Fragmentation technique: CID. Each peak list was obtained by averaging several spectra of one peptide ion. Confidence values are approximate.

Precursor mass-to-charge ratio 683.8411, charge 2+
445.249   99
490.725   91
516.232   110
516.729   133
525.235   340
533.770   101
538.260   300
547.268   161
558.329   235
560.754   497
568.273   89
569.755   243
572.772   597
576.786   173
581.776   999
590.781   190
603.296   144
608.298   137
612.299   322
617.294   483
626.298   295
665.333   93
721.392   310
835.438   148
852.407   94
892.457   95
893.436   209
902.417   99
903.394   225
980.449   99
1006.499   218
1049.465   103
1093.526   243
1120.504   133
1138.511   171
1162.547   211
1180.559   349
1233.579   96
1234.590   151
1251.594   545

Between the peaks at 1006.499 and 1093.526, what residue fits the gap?
gap=87.027; residue=serine (S); residue mass=87.032

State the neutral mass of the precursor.
From (m/z − 1.00728) × 2 we get 1365.668 Da.

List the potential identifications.
LPPHLYGGGGGSSAP
Certainty: 99%

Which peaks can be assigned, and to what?
b4	445.249
b12-H2O²⁺	538.260
b12²⁺	547.268
b5	558.329
int(PHLYG)	568.273
y13-H2O²⁺	569.755
b13-H2O²⁺	581.776
b13²⁺	590.781
b14-H2O²⁺	617.294
b14²⁺	626.298
int(PPHLYG)	665.333
b6	721.392
b8	835.438
b9	892.457
b11	1006.499
b12	1093.526
y13-H2O	1138.511
b13-H2O	1162.547
b13	1180.559
b14-H2O	1233.579
b14	1251.594

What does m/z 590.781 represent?
The ion b13²⁺ gives the peak at m/z 590.781; it corresponds to the first 13 residues (LPPHLYGGGGGSS), charge 2+.

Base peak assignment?
m/z 581.776 corresponds to b13-H2O²⁺, i.e. the first 13 residues (LPPHLYGGGGGSS), charge 2+ after loss of water.

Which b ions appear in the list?
b4, b5, b6, b8, b9, b11, b12, b13 and b14.